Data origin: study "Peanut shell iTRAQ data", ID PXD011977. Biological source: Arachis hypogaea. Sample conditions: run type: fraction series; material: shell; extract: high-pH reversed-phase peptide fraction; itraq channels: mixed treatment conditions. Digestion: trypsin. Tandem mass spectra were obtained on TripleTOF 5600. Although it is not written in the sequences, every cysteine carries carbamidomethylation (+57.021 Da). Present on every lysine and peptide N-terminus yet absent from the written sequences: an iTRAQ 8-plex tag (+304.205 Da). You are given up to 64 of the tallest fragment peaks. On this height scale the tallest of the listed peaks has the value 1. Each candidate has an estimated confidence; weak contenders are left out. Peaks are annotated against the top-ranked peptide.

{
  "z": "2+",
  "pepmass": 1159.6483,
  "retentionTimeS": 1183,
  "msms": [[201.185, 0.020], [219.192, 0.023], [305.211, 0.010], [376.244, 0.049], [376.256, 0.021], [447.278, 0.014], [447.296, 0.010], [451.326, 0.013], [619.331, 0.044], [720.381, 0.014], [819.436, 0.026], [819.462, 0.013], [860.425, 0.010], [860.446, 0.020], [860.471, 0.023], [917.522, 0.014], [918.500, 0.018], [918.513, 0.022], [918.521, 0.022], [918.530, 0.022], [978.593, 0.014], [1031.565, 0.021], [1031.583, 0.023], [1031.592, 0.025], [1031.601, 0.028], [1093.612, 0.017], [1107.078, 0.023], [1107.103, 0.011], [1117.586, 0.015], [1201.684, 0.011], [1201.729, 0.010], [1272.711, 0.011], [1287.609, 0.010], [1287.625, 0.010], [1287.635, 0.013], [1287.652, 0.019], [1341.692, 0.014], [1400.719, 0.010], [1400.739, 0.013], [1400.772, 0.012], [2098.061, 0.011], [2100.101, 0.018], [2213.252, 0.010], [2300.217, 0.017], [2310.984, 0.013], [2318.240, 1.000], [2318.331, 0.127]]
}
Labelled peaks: 451.326: y1, 978.593: y7, 376.244: b1, 305.211: tag ion
Suggested sequence: AHIMEIQVNGGTIAQK
Confidence: 40%
Other candidates: AHLMEIQVNGGTIAQK 20%
The sequence fits with Ile and with Leu.
Measured neutral mass: 2317.282 Da